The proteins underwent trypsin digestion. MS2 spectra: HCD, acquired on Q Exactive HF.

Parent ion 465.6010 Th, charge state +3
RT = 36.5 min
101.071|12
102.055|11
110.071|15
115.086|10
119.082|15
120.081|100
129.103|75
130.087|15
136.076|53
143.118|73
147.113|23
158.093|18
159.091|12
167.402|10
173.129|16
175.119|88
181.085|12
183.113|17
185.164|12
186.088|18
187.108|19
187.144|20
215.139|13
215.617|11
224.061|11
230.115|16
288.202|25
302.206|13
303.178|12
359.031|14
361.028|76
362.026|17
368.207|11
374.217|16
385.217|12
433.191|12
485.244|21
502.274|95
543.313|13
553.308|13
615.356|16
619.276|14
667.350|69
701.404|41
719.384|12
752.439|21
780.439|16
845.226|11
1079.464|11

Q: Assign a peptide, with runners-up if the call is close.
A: {"DRLPANLIQAQR": "99%"}

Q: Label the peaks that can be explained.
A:
y1: 175.12
y2: 303.18
y3: 374.22
y4: 502.27
y5: 615.36
b3: 385.22
b5: 553.31
b6: 667.35
b7: 780.44
y1-NH3: 158.09
y4-NH3: 485.24
a7: 752.44
Q immonium: 101.07

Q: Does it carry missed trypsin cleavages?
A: Missed cleavage count: 1; located after R2.

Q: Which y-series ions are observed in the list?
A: y1, y2, y3, y4 and y5.

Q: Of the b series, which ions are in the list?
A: b3, b5, b6 and b7.